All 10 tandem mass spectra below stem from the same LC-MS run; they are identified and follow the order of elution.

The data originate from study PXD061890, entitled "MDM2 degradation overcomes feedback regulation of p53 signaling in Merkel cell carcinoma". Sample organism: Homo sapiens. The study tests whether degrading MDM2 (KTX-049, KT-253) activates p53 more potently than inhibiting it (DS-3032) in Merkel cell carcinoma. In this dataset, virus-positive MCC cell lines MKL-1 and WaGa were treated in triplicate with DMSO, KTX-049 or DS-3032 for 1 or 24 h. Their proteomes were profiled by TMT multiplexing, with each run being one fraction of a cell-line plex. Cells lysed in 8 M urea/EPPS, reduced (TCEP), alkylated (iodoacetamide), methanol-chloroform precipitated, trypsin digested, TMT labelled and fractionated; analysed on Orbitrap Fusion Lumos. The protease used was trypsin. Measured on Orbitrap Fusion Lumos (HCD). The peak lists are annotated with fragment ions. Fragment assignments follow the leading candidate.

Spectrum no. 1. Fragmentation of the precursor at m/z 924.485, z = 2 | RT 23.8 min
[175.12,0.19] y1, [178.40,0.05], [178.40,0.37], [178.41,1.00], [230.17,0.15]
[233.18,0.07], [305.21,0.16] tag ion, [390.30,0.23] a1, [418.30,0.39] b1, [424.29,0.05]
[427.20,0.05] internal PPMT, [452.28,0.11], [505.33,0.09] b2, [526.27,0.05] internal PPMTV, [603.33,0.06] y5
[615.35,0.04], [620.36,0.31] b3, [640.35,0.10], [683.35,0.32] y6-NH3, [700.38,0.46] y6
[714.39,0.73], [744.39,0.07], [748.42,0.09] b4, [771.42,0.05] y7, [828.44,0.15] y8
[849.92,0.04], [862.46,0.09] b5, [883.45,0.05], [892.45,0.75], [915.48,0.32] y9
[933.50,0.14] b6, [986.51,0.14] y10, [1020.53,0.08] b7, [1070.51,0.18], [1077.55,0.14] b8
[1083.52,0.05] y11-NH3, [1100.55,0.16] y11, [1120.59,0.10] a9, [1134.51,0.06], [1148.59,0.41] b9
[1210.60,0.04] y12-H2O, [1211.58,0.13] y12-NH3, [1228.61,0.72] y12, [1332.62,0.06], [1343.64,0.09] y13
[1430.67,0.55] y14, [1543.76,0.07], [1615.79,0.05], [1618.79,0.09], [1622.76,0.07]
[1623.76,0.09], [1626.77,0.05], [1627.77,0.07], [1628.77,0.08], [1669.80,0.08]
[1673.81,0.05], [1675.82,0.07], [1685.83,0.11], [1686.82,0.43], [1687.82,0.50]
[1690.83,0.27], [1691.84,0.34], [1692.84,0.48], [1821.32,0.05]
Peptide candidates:
- [TMTpro]-ISDQNASGAPPMTVR (confidence 0.99)

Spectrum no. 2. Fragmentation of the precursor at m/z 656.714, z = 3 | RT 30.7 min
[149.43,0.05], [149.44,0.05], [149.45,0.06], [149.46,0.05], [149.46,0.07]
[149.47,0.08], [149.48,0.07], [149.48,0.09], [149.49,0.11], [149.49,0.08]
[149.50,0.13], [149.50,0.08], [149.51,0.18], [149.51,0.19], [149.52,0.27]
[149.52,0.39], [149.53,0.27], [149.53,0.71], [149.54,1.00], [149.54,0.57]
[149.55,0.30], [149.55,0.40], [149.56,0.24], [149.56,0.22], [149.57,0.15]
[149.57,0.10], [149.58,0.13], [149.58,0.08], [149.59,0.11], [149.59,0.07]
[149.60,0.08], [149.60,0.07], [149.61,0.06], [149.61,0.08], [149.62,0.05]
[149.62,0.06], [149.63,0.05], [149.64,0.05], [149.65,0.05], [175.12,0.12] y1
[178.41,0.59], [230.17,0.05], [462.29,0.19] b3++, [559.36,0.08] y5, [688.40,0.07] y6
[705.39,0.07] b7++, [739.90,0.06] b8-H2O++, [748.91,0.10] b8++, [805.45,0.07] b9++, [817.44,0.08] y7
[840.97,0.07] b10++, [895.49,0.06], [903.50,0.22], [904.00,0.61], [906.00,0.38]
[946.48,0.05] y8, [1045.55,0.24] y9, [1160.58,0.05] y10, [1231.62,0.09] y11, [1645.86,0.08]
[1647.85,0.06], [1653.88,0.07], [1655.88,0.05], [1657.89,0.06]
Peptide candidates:
- [TMTpro]-K[TMTpro]ADVEEESLALR (confidence 0.90)

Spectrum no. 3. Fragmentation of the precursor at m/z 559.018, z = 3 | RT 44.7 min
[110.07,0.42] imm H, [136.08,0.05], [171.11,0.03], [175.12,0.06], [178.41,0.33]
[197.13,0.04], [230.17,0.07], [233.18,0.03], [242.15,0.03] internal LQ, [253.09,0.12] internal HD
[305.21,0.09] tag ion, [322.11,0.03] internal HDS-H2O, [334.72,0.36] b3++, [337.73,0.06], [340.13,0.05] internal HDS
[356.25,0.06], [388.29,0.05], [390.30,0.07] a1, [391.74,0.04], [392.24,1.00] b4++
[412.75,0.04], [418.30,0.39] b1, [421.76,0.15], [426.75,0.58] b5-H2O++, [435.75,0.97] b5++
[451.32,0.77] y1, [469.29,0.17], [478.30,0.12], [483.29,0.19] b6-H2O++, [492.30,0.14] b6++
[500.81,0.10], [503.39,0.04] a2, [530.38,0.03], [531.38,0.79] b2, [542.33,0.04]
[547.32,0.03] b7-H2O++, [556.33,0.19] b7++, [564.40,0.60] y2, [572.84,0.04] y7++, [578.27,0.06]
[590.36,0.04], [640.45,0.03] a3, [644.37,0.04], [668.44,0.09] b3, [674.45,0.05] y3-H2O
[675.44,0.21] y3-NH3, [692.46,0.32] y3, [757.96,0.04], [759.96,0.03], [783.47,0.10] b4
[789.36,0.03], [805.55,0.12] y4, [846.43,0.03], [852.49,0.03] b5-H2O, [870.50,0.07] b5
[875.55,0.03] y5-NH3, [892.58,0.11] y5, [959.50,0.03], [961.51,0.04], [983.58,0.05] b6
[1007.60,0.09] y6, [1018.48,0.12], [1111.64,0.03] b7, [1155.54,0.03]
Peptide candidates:
- [TMTpro]-IIHDSLQLK[TMTpro] (confidence 0.99)

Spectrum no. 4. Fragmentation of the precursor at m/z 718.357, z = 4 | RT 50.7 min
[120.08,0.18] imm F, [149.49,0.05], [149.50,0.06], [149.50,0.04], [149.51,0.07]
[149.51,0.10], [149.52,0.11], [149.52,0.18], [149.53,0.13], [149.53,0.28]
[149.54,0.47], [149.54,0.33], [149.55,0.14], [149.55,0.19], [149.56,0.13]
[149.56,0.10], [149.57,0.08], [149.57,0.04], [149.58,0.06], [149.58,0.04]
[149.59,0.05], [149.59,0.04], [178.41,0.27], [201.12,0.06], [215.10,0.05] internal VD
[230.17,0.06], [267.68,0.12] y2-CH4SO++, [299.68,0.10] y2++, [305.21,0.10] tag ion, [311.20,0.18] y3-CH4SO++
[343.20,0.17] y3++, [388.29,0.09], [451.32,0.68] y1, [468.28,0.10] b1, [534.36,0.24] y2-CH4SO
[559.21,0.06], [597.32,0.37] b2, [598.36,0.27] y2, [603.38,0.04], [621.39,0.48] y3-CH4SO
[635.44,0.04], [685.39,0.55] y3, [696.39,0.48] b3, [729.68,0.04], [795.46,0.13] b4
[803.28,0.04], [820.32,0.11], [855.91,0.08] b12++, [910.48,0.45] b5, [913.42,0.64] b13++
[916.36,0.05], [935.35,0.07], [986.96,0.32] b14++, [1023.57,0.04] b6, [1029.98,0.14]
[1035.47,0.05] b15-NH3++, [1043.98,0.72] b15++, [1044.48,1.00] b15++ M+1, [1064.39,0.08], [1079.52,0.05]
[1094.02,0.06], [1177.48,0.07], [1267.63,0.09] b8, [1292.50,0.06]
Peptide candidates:
- [TMTpro]-YEVVDIEDGRDDDFNVSM[Oxidation]K[TMTpro] (confidence 0.99)

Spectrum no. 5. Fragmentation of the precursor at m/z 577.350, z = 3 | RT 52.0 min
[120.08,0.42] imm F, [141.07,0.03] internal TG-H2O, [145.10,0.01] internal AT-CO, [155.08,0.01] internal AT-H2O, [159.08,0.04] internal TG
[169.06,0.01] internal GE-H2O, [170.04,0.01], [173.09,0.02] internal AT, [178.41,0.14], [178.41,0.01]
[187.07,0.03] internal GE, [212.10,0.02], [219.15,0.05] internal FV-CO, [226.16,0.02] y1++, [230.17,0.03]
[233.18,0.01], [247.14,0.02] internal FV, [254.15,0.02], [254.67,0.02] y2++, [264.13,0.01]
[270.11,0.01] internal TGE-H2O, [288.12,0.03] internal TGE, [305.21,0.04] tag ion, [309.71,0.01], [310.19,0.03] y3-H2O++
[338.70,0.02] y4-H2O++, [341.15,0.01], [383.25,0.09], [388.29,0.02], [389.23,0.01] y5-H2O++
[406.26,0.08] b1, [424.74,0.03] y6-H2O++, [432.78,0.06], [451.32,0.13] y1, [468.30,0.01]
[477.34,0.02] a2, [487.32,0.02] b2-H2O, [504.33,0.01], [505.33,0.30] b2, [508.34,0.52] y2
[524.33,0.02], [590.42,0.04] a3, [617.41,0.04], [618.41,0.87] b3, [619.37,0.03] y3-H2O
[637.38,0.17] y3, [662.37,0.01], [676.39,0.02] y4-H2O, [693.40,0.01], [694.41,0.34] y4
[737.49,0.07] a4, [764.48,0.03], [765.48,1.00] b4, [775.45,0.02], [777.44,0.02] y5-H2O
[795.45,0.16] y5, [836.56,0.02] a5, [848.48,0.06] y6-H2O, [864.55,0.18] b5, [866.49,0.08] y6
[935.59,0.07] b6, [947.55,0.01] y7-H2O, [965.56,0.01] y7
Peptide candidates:
- [TMTpro]-TVIFVATGEGK[TMTpro] (confidence 0.99)

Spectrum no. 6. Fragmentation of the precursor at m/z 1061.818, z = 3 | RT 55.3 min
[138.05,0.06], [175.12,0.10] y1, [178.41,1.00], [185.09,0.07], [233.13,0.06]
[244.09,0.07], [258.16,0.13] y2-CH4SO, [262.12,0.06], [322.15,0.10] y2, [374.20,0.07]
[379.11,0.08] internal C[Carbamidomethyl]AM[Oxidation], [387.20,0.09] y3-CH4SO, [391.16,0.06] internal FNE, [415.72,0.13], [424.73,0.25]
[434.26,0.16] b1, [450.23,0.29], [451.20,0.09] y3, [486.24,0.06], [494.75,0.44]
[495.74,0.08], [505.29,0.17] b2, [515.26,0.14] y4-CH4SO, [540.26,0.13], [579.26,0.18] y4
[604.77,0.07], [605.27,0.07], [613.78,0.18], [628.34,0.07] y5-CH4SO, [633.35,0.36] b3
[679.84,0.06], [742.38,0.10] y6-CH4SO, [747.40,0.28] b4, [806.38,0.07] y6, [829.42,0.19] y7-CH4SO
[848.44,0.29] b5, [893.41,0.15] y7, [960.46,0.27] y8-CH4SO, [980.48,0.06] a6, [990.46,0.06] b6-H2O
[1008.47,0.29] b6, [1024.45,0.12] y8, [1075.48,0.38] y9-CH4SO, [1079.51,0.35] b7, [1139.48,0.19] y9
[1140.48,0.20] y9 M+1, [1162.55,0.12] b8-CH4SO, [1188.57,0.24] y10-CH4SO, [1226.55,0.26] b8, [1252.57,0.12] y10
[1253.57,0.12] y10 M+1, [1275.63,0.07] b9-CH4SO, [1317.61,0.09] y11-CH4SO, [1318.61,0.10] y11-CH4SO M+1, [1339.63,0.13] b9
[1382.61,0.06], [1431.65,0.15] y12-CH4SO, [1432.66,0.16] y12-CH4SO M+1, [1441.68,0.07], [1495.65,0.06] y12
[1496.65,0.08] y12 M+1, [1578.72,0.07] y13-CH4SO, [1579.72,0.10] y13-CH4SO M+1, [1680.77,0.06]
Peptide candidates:
- [TMTpro]-EAQNTC[Carbamidomethyl]AM[Oxidation]LTTFNEIDMSNIQEM[Oxidation]R (confidence 0.99)

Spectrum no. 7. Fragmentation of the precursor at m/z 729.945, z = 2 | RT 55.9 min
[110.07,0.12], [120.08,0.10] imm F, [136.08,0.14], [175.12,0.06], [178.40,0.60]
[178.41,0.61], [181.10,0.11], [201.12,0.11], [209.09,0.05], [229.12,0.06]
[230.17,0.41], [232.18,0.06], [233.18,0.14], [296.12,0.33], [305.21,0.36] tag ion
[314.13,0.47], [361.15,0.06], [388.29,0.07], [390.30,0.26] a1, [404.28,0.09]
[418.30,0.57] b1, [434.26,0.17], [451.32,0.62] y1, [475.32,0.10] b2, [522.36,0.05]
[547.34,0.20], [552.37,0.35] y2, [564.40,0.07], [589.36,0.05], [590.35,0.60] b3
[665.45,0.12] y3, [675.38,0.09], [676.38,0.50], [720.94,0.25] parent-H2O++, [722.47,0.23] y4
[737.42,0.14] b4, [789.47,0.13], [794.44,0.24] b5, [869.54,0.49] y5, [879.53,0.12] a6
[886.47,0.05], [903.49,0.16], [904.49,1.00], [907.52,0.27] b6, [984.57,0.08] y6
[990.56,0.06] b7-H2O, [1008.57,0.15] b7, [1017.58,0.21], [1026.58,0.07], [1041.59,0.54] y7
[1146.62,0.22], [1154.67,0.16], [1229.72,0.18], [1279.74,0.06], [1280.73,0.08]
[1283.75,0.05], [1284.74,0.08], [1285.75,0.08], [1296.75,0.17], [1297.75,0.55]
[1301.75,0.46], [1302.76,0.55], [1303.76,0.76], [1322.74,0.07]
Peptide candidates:
- [TMTpro]-IGDFGLTK[TMTpro] (confidence 0.99)

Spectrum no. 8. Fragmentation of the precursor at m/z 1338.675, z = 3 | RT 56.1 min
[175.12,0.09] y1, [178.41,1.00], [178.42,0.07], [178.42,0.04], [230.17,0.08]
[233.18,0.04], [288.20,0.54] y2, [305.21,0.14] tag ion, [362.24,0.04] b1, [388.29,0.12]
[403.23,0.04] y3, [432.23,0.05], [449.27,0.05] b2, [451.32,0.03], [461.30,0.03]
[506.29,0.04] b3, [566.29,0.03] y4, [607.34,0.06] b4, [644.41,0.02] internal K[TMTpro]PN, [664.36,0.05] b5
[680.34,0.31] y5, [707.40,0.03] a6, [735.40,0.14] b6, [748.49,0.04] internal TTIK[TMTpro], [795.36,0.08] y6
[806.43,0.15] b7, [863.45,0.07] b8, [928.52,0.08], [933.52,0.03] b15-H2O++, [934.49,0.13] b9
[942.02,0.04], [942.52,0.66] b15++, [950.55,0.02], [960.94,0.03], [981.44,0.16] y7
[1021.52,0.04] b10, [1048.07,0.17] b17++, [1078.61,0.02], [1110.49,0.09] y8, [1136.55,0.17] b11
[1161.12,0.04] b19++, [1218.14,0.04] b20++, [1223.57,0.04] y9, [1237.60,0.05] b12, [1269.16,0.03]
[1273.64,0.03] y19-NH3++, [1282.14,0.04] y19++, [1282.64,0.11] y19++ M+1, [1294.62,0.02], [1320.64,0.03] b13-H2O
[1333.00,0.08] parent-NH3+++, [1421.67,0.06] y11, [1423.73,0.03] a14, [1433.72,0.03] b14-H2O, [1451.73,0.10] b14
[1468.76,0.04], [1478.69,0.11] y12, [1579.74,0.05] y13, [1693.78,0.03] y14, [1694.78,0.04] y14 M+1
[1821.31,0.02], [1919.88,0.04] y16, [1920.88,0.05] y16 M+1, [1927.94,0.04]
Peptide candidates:
- [TMTpro]-GSGTGAAGASDTTIK[TMTpro]PNPENTGPTLEWDNYDLR (confidence 0.99)

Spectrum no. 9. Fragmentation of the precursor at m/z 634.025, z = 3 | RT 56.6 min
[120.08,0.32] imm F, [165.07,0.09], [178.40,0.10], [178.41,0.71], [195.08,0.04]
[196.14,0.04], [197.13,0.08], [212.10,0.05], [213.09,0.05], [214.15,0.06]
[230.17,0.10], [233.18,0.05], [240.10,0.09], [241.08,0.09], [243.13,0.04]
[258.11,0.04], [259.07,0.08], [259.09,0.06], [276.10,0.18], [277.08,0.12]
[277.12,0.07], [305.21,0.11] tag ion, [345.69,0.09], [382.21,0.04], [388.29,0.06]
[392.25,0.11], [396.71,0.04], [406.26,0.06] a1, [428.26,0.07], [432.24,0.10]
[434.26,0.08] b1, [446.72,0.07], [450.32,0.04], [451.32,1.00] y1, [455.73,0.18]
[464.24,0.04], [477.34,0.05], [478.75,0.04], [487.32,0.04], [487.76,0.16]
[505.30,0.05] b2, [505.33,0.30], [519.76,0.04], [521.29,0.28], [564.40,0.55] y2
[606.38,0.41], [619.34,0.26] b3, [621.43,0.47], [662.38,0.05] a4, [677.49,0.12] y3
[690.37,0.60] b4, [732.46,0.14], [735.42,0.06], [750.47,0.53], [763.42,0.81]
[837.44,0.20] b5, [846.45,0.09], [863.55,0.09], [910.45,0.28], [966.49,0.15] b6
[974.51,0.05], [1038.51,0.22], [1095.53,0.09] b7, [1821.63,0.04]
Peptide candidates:
- [TMTpro]-EANAFEEQLLK[TMTpro] (confidence 0.99)

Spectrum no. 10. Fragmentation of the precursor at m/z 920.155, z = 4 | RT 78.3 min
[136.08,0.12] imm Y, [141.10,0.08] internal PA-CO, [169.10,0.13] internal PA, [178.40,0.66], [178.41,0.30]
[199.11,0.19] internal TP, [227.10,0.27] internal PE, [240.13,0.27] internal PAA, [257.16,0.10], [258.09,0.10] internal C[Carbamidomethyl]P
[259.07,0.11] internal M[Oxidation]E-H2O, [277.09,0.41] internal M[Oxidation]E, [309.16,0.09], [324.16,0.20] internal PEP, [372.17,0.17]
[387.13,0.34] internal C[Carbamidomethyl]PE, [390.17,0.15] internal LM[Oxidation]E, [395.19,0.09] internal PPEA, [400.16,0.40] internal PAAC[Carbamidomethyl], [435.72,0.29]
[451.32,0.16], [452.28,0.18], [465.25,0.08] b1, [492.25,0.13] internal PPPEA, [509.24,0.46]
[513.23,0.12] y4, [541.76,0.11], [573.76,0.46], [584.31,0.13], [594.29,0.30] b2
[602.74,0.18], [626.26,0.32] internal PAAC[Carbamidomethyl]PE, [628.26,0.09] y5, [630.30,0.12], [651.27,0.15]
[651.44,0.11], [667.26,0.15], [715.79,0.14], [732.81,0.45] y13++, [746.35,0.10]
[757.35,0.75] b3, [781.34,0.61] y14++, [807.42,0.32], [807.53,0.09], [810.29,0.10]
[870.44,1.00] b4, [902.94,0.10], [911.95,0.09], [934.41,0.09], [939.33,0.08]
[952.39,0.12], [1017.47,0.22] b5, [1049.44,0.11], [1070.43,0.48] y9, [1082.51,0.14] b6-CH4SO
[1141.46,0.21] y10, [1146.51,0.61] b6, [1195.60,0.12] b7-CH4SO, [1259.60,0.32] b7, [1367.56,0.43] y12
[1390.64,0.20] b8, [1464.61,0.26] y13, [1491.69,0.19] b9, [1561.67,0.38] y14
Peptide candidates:
- [TMTpro]-C[Carbamidomethyl]EYLM[Oxidation]ELMTPAAC[Carbamidomethyl]PEPPPEAPTEDDHDEL (confidence 0.99)